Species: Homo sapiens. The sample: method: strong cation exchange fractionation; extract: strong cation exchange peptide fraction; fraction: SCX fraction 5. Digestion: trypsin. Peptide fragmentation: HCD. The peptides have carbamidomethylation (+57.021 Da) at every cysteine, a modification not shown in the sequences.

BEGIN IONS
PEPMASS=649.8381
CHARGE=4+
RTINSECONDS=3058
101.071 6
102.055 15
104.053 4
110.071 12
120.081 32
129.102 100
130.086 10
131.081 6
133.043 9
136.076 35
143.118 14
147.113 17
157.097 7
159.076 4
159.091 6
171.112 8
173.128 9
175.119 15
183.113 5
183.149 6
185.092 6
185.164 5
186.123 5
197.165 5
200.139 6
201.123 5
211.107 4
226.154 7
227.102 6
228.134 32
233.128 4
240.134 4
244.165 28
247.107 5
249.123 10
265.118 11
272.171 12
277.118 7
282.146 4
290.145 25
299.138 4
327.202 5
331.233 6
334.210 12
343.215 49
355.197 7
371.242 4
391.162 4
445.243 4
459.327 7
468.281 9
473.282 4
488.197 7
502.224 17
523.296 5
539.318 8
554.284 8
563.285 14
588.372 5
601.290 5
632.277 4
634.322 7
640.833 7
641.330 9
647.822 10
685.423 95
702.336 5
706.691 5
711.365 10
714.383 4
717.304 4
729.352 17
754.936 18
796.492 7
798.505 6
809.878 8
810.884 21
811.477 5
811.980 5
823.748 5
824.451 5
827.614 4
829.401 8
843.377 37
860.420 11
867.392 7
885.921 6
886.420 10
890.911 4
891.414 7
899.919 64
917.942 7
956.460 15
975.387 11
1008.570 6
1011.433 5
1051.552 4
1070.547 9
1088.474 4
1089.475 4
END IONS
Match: KKDDDDEEIGGPKEELIPEKLAK
Probability: 0.99
Close rivals: n/a
Molecular formula: C112H186N28O42 | Precursor error: -1.8 ppm | Backbone bonds with an ion: 11 of 22 | Protein match: N-alpha-acetyltransferase 15, NatA auxiliary subunit (NAA15, Q9BXJ9) | Protein positions: 627-649 | Precursor neutral mass: 2595.323 Da | Order not shown by the fragments: G10-E15, L21-A22
Assignments:
mz,ion
129.102,b2++
685.423,y6+
899.919,b16++
343.215,y6++
843.377,b15++
228.134,int IGG
754.936,y14++
147.113,y1+
102.055,Imm-E
956.460,b17++
143.118,int IG-CO
334.210,y6-H2O++
975.387,b8+
130.086,y1-NH3+
468.281,int IPEK
171.112,int IG
539.318,int PEKLA
226.154,int PK
355.197,b3-NH3+
459.327,y4+
488.197,b8++
891.414,b16-NH3++
227.102,int PE
200.139,y2-H2O+
331.233,y3+
798.505,y7+
811.980,y15++ isotope
201.123,y2-NH3+
811.477,y15++
588.372,y5+
890.911,b16-H2O++
1089.475,b9+ isotope
1088.474,b9+
717.304,b6+